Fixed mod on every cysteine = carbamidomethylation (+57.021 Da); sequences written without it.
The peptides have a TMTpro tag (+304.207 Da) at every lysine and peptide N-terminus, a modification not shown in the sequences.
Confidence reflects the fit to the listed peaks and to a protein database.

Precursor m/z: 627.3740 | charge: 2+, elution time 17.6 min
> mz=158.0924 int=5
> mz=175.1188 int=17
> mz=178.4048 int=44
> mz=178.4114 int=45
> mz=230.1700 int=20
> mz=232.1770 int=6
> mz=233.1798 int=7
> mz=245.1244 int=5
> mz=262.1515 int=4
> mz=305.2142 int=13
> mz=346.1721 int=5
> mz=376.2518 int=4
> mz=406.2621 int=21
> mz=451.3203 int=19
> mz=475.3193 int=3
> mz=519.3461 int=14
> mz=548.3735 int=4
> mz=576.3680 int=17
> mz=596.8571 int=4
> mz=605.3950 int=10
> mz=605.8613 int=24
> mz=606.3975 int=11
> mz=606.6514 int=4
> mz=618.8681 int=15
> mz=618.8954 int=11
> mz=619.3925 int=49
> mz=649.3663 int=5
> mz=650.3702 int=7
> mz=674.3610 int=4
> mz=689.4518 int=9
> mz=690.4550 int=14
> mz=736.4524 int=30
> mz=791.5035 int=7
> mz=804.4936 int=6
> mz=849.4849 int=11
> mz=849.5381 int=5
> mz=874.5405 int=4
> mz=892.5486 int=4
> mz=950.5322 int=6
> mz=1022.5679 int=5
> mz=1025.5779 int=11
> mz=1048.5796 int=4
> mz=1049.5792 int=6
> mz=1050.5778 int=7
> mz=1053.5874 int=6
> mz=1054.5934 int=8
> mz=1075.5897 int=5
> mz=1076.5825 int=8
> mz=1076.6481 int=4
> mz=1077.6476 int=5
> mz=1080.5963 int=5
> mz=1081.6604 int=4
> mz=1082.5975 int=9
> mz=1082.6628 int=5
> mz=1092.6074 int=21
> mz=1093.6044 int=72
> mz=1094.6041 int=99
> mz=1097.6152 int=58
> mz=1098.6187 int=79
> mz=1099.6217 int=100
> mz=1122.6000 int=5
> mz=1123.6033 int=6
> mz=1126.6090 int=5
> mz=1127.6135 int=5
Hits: {"TGLITTTSR": "highly likely"}
Chemical formula: C47[13C]7H97N13[15N]2O18
Precursor error: +1.8 ppm
Cleavages seen: 5 of 8
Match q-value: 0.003
Residues whose order the peaks leave open: G2-L3
Fragment ions: y1 (175.1188); y2 (262.1515); b1 (406.2621); b3 (576.3680); b4 (689.4518); y1-NH3 (158.0924); y2-NH3 (245.1244); y3-NH3 (346.1721); a3 (548.3735); whole tag (305.2142)

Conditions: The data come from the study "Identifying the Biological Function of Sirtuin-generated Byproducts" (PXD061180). The origin of the sample is Homo sapiens. The sample: strain: HCT116; material: cell lysate; extract: soluble fraction after 48-58 °C heat gradient; multiplexed treatments: water control, O-acetyl-ADP-ribose, ADP-ribose, nicotinamide, NAD, AMP (1 mM each). Protease for the digest: trypsin. The spectra come from Orbitrap Fusion Lumos, and fragmentation was by HCD.